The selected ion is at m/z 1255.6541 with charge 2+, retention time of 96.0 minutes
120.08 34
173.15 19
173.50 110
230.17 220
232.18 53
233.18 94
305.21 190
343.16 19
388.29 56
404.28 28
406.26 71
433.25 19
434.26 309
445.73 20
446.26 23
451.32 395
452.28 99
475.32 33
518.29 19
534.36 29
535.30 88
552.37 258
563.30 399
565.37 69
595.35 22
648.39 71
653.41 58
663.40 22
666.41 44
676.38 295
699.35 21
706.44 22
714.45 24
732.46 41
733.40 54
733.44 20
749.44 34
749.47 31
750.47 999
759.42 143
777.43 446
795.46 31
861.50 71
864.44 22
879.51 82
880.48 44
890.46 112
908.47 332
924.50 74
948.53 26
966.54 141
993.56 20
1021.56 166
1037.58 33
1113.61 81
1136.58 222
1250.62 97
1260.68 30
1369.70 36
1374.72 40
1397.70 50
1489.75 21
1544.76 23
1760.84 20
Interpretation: [+304.2071]-EELTMIDNFFSEPTTK[+304.2071]
Confidence in the match: 0.99
Calculated monoisotopic mass: 2509.2907 Da
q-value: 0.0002
Stretches of unproven order: none
Identified fragments: 750.47 -> y4; 777.43 -> b4; 563.30 -> b2; 451.32 -> y1; 908.47 -> b5; 434.26 -> b1; 676.38 -> b3; 552.37 -> y2; 1136.58 -> b7; 305.21 -> cleaved tag; 1021.56 -> b6; 759.42 -> b4-H2O; 966.54 -> y6; 890.46 -> b5-H2O; 1250.62 -> b8; 535.30 -> a2; 879.51 -> y5; 1113.61 -> y7; 648.39 -> a3; 861.50 -> y5-H2O; 406.26 -> a1; 653.41 -> y3; 1397.70 -> b9; 880.48 -> a5; 732.46 -> y4-H2O; 1374.72 -> y9; 1369.70 -> a9; 749.44 -> a4; 120.08 -> Imm-F; 1260.68 -> y8; 534.36 -> y2-H2O; 948.53 -> y6-H2O; 1544.76 -> b10; 1489.75 -> y10; 733.44 -> y4-NH3; 1760.84 -> b12; 993.56 -> a6; 343.16 -> int IDN

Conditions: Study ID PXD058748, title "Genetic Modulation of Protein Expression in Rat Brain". Sample: Rattus norvegicus. Sample details: material: whole brain. Proteolysis was carried out with trypsin. The spectra come from Orbitrap Fusion, and fragmentation was by HCD.